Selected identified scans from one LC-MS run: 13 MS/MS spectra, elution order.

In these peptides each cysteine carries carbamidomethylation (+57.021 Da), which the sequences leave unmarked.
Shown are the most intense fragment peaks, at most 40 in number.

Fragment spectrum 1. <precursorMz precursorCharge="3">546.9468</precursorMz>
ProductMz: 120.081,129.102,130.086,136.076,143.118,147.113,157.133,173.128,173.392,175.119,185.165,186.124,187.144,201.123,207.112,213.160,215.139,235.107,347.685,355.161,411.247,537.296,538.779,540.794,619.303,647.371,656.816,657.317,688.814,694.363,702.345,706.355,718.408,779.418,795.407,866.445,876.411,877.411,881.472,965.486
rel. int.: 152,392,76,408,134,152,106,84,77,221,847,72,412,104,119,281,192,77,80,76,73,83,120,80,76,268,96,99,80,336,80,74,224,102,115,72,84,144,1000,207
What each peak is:
175.119 → y1 +R
411.247 → y3 +HV
694.363 → y6 +PAD
347.685 → y6²⁺
795.407 → y7 +T
866.445 → y8 +A
702.345 → b7
881.472 → b10-CH4SO
ID: M(ox)EVGAVVAATPADHVR (90%)
Observed mass: 1637.819 Da

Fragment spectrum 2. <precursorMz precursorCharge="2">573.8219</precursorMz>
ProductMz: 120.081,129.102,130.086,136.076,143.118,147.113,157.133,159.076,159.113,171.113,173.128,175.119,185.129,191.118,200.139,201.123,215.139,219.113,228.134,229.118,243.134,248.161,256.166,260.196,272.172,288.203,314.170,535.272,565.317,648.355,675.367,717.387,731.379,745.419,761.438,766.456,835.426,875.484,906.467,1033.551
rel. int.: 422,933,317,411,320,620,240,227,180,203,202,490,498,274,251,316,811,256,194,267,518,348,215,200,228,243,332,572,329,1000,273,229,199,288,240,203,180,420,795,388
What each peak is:
147.113 → y1 +K
248.161 → y2 +T
535.272 → y5 +TGE
648.355 → y6 +I
761.438 → y7 +I
875.484 → y8 +N
1033.551 → y10 +GT
171.113 → b2 +LG
129.102 → y1-H2O
130.086 → y1-NH3
143.118 → a2
ID: LGTNIITGETK (99%)
Observed mass: 1145.629 Da

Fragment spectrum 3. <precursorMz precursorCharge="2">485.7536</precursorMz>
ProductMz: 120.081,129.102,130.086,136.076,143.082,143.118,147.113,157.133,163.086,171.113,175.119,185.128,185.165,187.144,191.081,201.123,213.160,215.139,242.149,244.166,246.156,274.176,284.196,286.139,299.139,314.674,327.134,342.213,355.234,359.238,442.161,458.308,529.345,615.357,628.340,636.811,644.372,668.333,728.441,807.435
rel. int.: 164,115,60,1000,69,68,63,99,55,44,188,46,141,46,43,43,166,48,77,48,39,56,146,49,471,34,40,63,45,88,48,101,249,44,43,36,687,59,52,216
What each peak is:
175.119 → y1 +R
246.156 → y2 +A
359.238 → y3 +L
458.308 → y4 +V
529.345 → y5 +A
644.372 → y6 +D
807.435 → y7 +Y
327.134 → b2 +YY
442.161 → b3 +D
342.213 → y3-NH3
299.139 → a2
143.118 → internal-AV-CO
157.133 → internal-LA-CO
171.113 → internal-AV
185.128 → internal-LA
185.165 → internal-VL-CO
213.160 → internal-VL
284.196 → internal-AVL
286.139 → internal-DAV
355.234 → internal-AVLA
136.076 → immonium Y
ID: YYDAVLAR (99%)
Observed mass: 969.493 Da

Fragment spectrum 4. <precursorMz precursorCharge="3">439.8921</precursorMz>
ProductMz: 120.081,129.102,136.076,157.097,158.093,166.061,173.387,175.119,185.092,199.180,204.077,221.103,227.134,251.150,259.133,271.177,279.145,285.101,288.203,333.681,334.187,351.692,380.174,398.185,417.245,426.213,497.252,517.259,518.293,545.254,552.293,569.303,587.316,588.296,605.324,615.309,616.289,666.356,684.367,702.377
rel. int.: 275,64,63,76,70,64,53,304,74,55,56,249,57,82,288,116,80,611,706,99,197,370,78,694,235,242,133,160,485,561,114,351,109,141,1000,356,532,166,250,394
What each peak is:
175.119 → y1 +R
288.203 → y2 +L
417.245 → y3 +E
518.293 → y4 +T
605.324 → y5 +S
702.377 → y6 +P
351.692 → y6²⁺
285.101 → b2 +M(ox)H
398.185 → b3 +L
545.254 → b4 +F
616.289 → b5 +A
158.093 → y1-NH3
271.177 → y2-NH3
587.316 → y5-H2O
588.296 → y5-NH3
684.367 → y6-H2O
221.103 → b2-CH4SO
334.187 → b3-CH4SO
380.174 → b3-H2O
552.293 → b5-CH4SO
517.259 → a4
157.097 → internal-PS-CO
185.092 → internal-PS
251.150 → internal-HL
120.081 → immonium F
ID: M(ox)HLFAPSTELR (99%)
Observed mass: 1316.654 Da

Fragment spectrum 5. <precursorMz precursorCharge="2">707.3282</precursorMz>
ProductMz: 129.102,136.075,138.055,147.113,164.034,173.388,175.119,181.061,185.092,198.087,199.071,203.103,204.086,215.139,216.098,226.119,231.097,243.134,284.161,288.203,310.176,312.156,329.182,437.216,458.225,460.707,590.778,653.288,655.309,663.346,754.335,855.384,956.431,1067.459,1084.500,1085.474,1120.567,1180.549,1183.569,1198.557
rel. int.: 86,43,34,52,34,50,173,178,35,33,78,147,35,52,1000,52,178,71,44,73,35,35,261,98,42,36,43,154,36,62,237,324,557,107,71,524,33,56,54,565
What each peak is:
175.119 → y1 +R
437.216 → y3 +FD
653.288 → y5 +SE
754.335 → y6 +T
855.384 → y7 +T
956.431 → y8 +T
1085.474 → y9 +E
1198.557 → y10 +L
216.098 → b2 +SQ
329.182 → b3 +L
458.225 → b4 +E
1067.459 → y9-H2O
1180.549 → y10-H2O
590.778 → y10-H2O²⁺
198.087 → b2-H2O
199.071 → b2-NH3
312.156 → b3-NH3
185.092 → internal-TT-H2O
203.103 → internal-TT
215.139 → internal-LE-CO
231.097 → internal-ET
243.134 → internal-LE
ID: SQLETTTSEFDR (99%)
Observed mass: 1412.642 Da

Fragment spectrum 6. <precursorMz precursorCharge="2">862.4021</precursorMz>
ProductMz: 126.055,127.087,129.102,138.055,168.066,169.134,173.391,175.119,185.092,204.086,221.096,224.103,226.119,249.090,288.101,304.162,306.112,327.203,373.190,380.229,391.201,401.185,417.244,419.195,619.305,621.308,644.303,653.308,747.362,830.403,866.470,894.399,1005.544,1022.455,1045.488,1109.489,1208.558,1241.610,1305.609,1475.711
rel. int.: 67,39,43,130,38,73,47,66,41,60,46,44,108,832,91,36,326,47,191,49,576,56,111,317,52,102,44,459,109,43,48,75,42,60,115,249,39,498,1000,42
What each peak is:
175.119 → y1 +R
304.162 → y2 +E
417.244 → y3 +I
619.305 → y5 +SD
747.362 → y7 +GA
894.399 → y8 +M(ox)
1022.455 → y9 +Q
1109.489 → y10 +S
1208.558 → y11 +V
1305.609 → y12 +P
653.308 → y12²⁺
1475.711 → y14 +GI
249.090 → b2 +M(ox)T
306.112 → b3 +G
419.195 → b4 +I
830.403 → b8
1045.488 → y10-CH4SO
1241.610 → y12-CH4SO
621.308 → y12-CH4SO²⁺
644.303 → y12-H2O²⁺
185.092 → b2-CH4SO
288.101 → b3-H2O
401.185 → b4-H2O
221.096 → a2
391.201 → a4
ID: M(ox)TGIPVSQM(ox)GASDIER (99%)
Observed mass: 1722.790 Da

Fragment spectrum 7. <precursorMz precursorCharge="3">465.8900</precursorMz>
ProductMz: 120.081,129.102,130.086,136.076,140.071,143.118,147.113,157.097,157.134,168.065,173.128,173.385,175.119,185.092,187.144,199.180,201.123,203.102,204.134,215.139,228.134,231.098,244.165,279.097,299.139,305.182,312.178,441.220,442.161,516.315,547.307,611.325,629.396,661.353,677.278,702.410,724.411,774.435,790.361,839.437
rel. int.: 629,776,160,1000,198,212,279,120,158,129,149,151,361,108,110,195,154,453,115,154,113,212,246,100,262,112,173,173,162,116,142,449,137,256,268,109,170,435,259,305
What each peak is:
175.119 → y1 +R
312.178 → y2 +H
441.220 → y3 +E
611.325 → y5 +GL
724.411 → y6 +L
839.437 → y7 +D
231.098 → b2 +TE
203.102 → a2
442.161 → internal-YYD
136.076 → immonium Y
ID: TEYYDLGLEHR (99%)
Observed mass: 1394.648 Da

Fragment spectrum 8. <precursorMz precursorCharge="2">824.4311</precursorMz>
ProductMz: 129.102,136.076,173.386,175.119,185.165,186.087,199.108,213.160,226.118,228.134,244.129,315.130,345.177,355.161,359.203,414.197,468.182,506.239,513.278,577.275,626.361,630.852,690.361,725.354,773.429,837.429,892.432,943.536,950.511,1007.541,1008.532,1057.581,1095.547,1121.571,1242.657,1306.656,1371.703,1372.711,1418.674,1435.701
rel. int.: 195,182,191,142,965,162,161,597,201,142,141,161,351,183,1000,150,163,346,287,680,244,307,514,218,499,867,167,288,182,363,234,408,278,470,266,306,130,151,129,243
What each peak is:
175.119 → y1 +R
359.203 → y3 +PS
506.239 → y4 +M(ox)
577.275 → y5 +A
690.361 → y6 +I
837.429 → y7 +F
950.511 → y8 +L
1007.541 → y9 +G
1121.571 → y10 +N
1306.656 → y12 +GQ
1435.701 → y13 +E
213.160 → b2 +VI
513.278 → y5-CH4SO
626.361 → y6-CH4SO
773.429 → y7-CH4SO
943.536 → y9-CH4SO
1057.581 → y10-CH4SO
1242.657 → y12-CH4SO
1371.703 → y13-CH4SO
1418.674 → y13-NH3
185.165 → a2
186.087 → internal-GQ
315.130 → internal-EGQ
1372.711 → y13-CH4SO M+1
ID: VIEGQNGLFIAM(ox)PSR (99%)
Observed mass: 1646.848 Da

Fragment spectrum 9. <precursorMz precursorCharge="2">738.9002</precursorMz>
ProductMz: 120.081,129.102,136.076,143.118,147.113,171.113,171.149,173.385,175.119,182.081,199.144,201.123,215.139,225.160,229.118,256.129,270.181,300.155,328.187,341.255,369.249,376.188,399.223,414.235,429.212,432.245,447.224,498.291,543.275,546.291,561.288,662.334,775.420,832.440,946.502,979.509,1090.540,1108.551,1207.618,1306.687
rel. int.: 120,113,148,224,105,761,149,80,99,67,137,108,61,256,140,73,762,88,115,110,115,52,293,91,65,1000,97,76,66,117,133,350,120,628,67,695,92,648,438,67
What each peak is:
147.113 → y1 +K
432.245 → y4 +PST
561.288 → y5 +E
662.334 → y6 +T
775.420 → y7 +I
832.440 → y8 +G
979.509 → y9 +F
1108.551 → y10 +E
1207.618 → y11 +V
1306.687 → y12 +V
171.113 → b2 +VA
270.181 → b3 +V
369.249 → b4 +V
498.291 → b5 +E
129.102 → y1-H2O
414.235 → y4-H2O
543.275 → y5-H2O
1090.540 → y10-H2O
143.118 → a2
341.255 → a4
171.149 → internal-VV-CO
199.144 → internal-VV
201.123 → internal-VE-CO
215.139 → internal-IT
229.118 → internal-VE
328.187 → internal-VVE
376.188 → internal-VEF
399.223 → internal-AVVE
447.224 → internal-EFGI
120.081 → immonium F
ID: VAVVEFGITEPSTK (99%)
Observed mass: 1475.786 Da

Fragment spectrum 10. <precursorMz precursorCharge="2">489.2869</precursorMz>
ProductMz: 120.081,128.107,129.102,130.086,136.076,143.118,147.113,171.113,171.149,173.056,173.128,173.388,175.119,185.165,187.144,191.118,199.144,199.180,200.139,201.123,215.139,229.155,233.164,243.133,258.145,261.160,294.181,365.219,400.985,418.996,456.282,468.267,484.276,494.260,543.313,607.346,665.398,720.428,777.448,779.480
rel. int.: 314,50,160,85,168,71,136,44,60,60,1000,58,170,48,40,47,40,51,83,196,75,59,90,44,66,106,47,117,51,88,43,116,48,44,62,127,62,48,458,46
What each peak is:
147.113 → y1 +K
294.181 → y2 +F
365.219 → y3 +A
494.260 → y4 +E
607.346 → y5 +I
720.428 → y6 +I
777.448 → y7 +G
201.123 → b2 +SI
258.145 → b3 +G
129.102 → y1-H2O
130.086 → y1-NH3
173.128 → a2
143.118 → internal-IG-CO
171.113 → internal-IG
215.139 → internal-IE-CO
243.133 → internal-IE
120.081 → immonium F
ID: SIGIIEAFK (99%)
Observed mass: 976.559 Da

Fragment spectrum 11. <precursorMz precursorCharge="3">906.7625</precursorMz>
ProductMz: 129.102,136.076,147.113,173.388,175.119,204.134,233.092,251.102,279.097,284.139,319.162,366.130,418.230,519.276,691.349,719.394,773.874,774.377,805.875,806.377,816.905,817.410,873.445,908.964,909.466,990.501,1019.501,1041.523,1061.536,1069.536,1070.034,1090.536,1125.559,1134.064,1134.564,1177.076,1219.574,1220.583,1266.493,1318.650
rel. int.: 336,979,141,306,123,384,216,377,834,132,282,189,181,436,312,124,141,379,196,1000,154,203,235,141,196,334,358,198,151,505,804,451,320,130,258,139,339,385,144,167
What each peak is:
147.113 → y1 +K
204.134 → y2 +G
319.162 → y3 +D
418.230 → y4 +V
519.276 → y5 +T
719.394 → y7 +SI
1019.501 → y10 +GEN
1090.536 → y11 +A
1219.574 → y12 +E
1318.650 → y13 +V
816.905 → y16²⁺ +ADK
873.445 → y17²⁺ +L
908.964 → y18²⁺ +A
990.501 → y19²⁺ +Y
1069.536 → y21²⁺ +GT
1177.076 → y23²⁺ +SQ
1220.583 → y24²⁺ +S
279.097 → b2 +YD
366.130 → b3 +S
129.102 → y1-H2O
805.875 → b15-H2O²⁺
251.102 → a2
136.076 → immonium Y
817.410 → y16²⁺ M+1
909.466 → y18²⁺ M+1
1070.034 → y21²⁺ M+1
ID: YDSSQGTYALADKVEAGENSITVDGK (99%)
Observed mass: 2717.266 Da

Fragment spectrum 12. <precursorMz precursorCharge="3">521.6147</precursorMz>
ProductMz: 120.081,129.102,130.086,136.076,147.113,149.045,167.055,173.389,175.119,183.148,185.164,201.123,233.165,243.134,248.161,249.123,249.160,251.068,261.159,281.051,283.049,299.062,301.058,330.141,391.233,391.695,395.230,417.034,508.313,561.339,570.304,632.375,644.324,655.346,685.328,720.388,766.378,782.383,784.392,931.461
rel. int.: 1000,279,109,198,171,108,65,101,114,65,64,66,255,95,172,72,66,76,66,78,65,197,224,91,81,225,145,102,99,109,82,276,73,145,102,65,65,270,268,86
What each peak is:
147.113 → y1 +K
248.161 → y2 +T
655.346 → y5 +MLY
784.392 → y6 +E
931.461 → y7 +F
391.233 → b3 +KYV
561.339 → b5 +IG
632.375 → b6 +A
129.102 → y1-H2O
130.086 → y1-NH3
766.378 → y6-H2O
120.081 → immonium F
136.076 → immonium Y
ID: KYVIGAFEMLYTK (99%)
Observed mass: 1561.822 Da

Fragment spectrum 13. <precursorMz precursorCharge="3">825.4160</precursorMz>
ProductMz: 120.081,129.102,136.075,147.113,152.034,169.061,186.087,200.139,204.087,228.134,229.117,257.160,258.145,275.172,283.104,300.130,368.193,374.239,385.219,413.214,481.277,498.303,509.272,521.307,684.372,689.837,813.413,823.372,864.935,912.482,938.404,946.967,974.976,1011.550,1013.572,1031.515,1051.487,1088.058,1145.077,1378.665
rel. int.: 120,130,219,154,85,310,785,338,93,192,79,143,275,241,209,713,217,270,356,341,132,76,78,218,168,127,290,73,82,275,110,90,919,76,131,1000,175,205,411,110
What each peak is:
147.113 → y1 +K
275.172 → y2 +Q
374.239 → y3 +V
521.307 → y4 +F
684.372 → y5 +Y
813.413 → y6 +E
912.482 → y7 +V
1011.550 → y8 +V
864.935 → y14²⁺
974.976 → y16²⁺ +GY
1031.515 → y17²⁺ +L
1088.058 → y18²⁺ +I
1145.077 → y19²⁺ +N
186.087 → b2 +GQ
300.130 → b3 +N
413.214 → b4 +I
129.102 → y1-H2O
257.160 → y2-H2O
258.145 → y2-NH3
169.061 → b2-NH3
283.104 → b3-NH3
509.272 → b5-NH3
385.219 → a4
200.139 → internal-NI-CO
228.134 → internal-NI
229.117 → internal-VE
120.081 → immonium F
136.075 → immonium Y
ID: GQNILGYRPYADDVVEYFVQK (99%)
Observed mass: 2473.226 Da

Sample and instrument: Label-free metaproteomics of stool microbes from healthy volunteers and ulcerative colitis patients, run in parallel with 16S rRNA sequencing, to find proteins differing between the groups. A subset of samples was also enriched with a biotinylated fluorophosphonate probe to profile active serine hydrolases. Conditions of this sample: organism: human gut microbiota; material: fecal microbes (stool). The digestion used trypsin. Which instrument and fragmentation? Orbitrap Fusion and HCD.